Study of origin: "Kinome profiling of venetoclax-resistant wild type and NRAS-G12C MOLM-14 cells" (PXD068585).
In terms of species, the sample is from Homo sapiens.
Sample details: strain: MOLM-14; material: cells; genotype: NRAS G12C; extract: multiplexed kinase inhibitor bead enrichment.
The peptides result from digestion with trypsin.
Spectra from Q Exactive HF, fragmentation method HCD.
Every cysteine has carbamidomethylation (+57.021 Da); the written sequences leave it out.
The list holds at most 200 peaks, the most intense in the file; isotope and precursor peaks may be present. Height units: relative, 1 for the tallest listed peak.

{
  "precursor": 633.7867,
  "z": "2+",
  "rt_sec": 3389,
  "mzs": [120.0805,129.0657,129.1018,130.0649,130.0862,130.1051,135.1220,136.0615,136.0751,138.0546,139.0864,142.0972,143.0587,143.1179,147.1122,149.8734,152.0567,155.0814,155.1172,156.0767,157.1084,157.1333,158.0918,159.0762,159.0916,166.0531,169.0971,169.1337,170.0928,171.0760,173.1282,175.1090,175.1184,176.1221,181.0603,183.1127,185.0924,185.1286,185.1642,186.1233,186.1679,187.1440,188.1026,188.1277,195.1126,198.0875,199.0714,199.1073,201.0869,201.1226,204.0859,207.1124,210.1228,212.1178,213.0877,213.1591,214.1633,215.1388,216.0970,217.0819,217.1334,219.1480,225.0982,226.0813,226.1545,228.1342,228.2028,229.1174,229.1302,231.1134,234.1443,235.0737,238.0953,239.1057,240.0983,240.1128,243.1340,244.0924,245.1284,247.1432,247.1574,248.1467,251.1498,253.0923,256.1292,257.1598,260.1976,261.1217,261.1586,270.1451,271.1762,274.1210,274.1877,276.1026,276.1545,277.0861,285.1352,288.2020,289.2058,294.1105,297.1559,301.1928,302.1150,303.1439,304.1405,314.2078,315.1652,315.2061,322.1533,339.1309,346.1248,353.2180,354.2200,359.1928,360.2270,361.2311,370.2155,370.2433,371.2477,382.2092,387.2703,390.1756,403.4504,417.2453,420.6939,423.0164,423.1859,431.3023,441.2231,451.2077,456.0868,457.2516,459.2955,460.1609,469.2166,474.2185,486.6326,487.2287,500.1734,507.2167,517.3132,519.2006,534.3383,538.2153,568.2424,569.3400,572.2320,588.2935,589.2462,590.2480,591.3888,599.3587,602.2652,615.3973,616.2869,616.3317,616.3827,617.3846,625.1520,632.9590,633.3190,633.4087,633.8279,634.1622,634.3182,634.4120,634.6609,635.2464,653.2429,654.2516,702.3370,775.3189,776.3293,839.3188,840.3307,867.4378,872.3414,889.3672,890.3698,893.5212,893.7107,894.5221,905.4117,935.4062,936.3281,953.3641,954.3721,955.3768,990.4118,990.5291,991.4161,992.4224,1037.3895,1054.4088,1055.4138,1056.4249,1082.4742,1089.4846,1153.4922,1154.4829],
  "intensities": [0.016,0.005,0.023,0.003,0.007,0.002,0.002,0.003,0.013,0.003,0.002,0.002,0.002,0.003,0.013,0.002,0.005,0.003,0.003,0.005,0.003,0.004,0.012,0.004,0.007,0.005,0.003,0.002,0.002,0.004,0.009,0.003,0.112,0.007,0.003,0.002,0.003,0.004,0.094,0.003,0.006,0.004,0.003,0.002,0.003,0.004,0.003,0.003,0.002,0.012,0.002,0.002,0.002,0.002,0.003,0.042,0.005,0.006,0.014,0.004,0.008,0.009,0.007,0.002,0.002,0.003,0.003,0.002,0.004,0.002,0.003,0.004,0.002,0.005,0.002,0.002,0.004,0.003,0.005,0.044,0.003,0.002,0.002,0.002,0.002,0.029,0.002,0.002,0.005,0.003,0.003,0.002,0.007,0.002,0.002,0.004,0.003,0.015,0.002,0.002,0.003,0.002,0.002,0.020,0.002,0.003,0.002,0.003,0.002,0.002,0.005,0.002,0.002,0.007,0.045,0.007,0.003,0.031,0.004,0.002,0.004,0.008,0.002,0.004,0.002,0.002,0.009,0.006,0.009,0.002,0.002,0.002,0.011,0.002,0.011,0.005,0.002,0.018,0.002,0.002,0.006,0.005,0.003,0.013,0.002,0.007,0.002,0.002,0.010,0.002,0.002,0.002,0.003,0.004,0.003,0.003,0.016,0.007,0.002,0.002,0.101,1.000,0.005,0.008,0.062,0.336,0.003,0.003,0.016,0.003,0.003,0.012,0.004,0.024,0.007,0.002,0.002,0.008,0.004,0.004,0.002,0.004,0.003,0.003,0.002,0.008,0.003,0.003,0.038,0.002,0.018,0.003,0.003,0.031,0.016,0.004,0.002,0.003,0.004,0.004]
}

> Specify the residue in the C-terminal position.
That is lysine (K).

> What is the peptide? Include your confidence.
* IVTNWDDM(ox)EK 99%

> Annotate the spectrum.
- y1-H2O, 129.10
- y1-NH3, 130.09
- y1-H2O M+1, 130.11
- y1, 147.11
- imm(W), 159.09
- a2, 185.16
- a2 M+1, 186.17
- b2, 213.16
- b2 M+1, 214.16
- y2, 276.15
- internal VTN-H2O, 297.16
- b3, 314.21
- internal VTN, 315.17
- y3-CH4SO, 359.19
- y3, 423.19
- y4-CH4SO, 474.22
- y8-NH3^2, 519.20
- y4, 538.22
- y9-H2O^2, 568.24
- y5-CH4SO, 589.25
- y5-CH4SO M+1, 590.25
- y5, 653.24
- y5 M+1, 654.25
- y6-CH4SO, 775.32
- y6-CH4SO M+1, 776.33
- y6, 839.32
- y7-CH4SO, 889.37
- y7-CH4SO M+1, 890.37
- y7-NH3, 936.33
- y7, 953.36
- y7 M+1, 954.37
- y7 M+2, 955.38
- y8-CH4SO, 990.41
- y8-CH4SO M+1, 991.42
- y8-CH4SO M+2, 992.42
- y8-NH3, 1037.39
- y8, 1054.41
- y8 M+1, 1055.41
- y8 M+2, 1056.42
- y9-CH4SO, 1089.48

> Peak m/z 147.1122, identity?
m/z 147.1122 represents y1, namely the last residue (K), charge 1+.

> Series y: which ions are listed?
y1, y2, y3, y4, y5, y6, y7 and y8.

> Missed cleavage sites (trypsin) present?
No missed sites.